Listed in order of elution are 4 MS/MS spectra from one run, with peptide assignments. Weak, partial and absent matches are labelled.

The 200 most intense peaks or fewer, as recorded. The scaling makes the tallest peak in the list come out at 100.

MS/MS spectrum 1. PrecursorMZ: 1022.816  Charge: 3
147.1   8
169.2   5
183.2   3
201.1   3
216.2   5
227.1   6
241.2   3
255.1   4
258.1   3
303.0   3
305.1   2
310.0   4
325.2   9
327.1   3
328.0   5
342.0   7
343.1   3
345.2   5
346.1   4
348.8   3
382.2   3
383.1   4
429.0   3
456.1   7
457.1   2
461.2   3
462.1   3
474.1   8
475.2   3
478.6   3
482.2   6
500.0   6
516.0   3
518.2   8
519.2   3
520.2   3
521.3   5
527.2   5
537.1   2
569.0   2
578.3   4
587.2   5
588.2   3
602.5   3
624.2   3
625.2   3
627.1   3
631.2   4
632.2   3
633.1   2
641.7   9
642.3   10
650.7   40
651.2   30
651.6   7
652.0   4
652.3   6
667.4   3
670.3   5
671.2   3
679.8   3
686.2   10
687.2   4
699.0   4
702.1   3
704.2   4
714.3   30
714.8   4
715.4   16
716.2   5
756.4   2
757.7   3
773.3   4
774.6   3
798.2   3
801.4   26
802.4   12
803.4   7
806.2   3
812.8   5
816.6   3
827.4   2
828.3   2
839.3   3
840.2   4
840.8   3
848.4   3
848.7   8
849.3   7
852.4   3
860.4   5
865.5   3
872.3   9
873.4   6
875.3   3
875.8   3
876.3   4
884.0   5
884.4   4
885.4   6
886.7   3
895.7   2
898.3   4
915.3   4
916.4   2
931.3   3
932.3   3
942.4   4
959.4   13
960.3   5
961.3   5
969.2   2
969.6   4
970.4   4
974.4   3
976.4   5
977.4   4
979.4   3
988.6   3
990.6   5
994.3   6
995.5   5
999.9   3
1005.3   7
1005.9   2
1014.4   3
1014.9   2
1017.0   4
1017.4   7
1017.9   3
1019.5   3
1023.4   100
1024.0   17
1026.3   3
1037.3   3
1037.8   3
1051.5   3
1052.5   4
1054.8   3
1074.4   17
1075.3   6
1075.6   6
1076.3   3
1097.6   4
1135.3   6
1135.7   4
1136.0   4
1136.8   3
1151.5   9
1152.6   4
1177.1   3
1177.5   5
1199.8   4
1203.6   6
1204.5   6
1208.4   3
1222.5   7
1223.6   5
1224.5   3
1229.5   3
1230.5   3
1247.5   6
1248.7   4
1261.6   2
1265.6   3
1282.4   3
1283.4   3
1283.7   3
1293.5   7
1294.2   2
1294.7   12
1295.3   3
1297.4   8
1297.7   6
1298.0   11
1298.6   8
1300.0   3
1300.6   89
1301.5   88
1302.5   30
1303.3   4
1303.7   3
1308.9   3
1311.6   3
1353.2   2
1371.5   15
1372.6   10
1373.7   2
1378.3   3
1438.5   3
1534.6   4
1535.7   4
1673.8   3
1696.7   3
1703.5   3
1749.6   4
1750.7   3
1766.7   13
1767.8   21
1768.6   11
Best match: Q[Deamidated]SEQPVKPVGPVM[Oxidation]DDAAPEDSASPVSQQR
Chance of being right: 75%
Competing matches: QSEQ[Deamidated]PVKPVGPVM[Oxidation]DDAAPEDSASPVSQQR - 20%
Fragment annotation under the best match:
1300.6 → y12+
1301.5 → y12+ iso1
650.7 → y12++
714.3 → y6+
801.4 → y7+
1074.4 → y10+
1371.5 → y13+
959.4 → y9+
1766.7 → b17+
802.4 → y7+ iso1
1372.6 → y13+ iso1
686.2 → y13++
872.3 → y8+
848.7 → b16++
1297.4 → y25++
518.2 → y4+
474.1 → b4+
456.1 → b4-H2O+
873.4 → y8+ iso1
1075.3 → y10+ iso1
976.4 → b9-H2O+
960.3 → y9+ iso1
328.0 → b3-H2O+
1229.5 → b12-H2O+
519.2 → y4+ iso1
303.0 → y2+
1051.5 → b10+
475.2 → b4+ iso1

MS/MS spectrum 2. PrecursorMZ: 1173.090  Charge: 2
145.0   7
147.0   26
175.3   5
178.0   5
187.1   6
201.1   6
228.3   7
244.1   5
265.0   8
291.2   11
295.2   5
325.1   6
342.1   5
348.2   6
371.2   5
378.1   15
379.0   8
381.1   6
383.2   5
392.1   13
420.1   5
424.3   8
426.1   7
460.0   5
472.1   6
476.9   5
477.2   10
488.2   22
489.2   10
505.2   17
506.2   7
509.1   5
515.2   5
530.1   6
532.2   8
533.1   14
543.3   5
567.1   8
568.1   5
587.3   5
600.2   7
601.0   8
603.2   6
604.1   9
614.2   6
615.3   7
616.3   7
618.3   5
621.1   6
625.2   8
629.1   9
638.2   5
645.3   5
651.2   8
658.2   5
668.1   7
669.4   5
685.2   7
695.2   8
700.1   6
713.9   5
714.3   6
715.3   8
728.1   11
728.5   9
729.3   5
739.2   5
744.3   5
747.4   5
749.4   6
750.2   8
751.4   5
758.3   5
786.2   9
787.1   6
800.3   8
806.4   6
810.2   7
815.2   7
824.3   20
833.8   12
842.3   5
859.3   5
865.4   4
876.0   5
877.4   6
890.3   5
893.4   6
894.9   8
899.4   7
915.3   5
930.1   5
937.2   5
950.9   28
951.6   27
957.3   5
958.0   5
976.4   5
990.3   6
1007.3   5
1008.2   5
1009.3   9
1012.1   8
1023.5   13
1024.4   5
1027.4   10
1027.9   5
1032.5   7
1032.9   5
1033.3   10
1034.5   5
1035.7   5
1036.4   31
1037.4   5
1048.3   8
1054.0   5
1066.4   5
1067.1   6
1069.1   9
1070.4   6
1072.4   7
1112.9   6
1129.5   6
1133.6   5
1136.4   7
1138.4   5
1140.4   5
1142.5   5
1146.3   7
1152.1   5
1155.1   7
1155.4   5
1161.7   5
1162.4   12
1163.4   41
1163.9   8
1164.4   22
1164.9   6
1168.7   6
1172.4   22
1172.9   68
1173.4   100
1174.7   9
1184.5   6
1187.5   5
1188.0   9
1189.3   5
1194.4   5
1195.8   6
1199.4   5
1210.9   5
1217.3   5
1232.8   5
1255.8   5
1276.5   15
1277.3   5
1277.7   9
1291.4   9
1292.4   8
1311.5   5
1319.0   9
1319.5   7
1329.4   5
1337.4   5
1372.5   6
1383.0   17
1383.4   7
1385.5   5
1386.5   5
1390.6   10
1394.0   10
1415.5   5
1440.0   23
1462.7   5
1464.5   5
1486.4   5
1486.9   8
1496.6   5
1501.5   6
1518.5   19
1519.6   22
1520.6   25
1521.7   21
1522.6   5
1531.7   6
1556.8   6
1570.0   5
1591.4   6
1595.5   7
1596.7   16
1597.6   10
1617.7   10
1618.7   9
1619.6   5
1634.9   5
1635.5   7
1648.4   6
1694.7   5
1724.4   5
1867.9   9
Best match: TYLVSGQPLEEVITYYPPM[Oxidation]K isolated at M+1
Chance of being right: 30%
Fragment annotation:
1163.4 → prec-H2O++
147.0 → y1+
488.2 → y4+
378.1 → b3+
477.2 → b4+
1867.9 → y16+
651.2 → y5+
265.0 → b2+
749.4 → b7+
621.1 → b6+
1070.4 → b10-H2O+
603.2 → b6-H2O+
1385.5 → y11+
915.3 → y7+
1386.5 → y11+ iso1
1199.4 → b11-H2O+

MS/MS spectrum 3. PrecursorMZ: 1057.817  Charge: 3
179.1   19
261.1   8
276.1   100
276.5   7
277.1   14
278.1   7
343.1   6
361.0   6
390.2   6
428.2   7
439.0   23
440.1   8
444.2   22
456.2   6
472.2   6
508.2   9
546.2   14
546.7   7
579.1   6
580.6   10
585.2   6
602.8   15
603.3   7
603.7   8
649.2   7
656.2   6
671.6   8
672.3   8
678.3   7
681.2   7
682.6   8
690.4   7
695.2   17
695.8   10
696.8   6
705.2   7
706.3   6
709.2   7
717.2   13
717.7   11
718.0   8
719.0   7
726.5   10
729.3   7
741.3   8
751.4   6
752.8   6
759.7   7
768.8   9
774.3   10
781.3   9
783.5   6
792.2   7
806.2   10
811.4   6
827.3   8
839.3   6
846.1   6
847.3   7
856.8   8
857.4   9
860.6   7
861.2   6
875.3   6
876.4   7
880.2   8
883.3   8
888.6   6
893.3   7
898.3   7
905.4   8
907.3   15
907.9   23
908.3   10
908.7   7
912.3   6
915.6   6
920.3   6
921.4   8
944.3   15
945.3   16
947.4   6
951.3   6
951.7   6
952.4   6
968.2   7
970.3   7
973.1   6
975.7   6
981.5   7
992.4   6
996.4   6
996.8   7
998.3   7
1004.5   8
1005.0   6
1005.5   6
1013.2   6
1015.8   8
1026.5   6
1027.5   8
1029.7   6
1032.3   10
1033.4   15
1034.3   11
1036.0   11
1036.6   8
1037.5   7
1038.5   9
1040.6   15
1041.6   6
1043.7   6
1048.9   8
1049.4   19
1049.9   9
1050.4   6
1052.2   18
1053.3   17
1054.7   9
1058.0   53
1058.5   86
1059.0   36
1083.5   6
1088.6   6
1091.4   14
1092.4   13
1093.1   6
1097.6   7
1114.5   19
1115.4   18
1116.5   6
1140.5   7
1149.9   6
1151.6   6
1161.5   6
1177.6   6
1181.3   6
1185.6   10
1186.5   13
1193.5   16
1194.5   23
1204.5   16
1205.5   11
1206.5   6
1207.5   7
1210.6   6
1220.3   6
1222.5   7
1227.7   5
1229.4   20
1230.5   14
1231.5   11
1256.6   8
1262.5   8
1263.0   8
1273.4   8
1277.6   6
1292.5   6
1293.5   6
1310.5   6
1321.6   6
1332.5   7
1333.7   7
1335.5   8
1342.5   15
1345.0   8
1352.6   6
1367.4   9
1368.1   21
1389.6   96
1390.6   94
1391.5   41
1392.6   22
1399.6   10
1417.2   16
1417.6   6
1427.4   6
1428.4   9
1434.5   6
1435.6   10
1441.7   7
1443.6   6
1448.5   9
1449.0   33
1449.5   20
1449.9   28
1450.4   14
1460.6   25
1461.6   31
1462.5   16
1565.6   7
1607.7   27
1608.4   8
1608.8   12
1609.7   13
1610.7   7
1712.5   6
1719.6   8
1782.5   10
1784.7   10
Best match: NC[Carbamidomethyl]HM[Oxidation]GTQVFLC[Carbamidomethyl]SLFAPVC[Carbamidomethyl]LDRPIYPC[Carbamidomethyl]
Chance of being right: 99%
Fragment annotation:
276.1 → y2+
1389.6 → y11+
1390.6 → y11+ iso1
1607.7 → y13+
1460.6 → y12+
439.0 → y3+
1449.5 → y24++
179.1 → y1+
1114.5 → y18++
1204.5 → b10+
1193.5 → y9+
1033.4 → y8+
602.8 → b10++
944.3 → b8+
1091.4 → b9+
546.2 → b9++
1186.5 → b10-H2O+
717.2 → b6+
1205.5 → b10+ iso1
1034.3 → y8+ iso1
726.5 → b12++
1782.5 → b15+
1367.4 → b23++
827.3 → b7-H2O+
1262.5 → b21++
440.1 → y3+ iso1
649.2 → y5+
920.3 → y7+
1292.5 → y10+

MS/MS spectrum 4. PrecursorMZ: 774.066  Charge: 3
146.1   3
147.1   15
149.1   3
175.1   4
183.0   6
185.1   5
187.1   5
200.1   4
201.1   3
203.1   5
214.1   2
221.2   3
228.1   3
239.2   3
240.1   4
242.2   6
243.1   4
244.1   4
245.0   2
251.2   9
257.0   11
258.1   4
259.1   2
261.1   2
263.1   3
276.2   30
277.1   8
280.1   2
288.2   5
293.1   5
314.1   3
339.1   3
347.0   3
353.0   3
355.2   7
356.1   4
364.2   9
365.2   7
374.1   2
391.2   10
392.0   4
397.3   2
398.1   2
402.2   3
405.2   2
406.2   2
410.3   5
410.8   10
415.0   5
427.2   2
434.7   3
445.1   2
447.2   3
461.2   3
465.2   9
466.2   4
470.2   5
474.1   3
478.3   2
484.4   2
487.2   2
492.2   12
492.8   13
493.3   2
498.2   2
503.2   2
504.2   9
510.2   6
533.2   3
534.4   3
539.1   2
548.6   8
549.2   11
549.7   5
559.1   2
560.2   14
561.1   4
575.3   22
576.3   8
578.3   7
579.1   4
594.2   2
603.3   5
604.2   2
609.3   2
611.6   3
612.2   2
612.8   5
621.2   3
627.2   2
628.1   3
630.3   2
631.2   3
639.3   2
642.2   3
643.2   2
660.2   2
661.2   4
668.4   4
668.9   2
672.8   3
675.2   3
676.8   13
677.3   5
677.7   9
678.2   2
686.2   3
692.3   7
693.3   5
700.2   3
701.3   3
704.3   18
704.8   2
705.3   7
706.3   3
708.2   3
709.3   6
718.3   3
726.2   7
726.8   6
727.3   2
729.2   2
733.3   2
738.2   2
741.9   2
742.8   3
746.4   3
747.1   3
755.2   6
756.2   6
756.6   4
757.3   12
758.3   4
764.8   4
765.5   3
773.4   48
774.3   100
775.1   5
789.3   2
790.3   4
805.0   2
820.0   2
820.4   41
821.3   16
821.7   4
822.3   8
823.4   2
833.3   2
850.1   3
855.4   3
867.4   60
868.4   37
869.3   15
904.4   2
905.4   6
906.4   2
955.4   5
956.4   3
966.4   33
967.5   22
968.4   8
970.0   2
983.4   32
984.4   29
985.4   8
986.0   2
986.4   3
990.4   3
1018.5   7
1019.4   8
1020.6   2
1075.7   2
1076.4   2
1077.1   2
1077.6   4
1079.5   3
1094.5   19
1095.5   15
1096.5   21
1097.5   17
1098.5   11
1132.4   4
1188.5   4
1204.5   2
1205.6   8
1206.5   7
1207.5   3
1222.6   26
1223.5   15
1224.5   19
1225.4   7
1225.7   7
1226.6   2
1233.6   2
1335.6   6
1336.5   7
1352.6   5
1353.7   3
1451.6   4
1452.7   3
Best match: unassigned

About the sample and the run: The sample under study is from Mus musculus. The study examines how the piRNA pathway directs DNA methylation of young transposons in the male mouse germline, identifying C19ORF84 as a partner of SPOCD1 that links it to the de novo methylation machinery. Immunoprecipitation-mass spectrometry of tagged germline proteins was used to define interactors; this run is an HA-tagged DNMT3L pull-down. Cleavage enzyme: trypsin. Data were collected with HCD fragmentation on Orbitrap Fusion Lumos. Expect fragment mass errors of up to 0.5 m/z.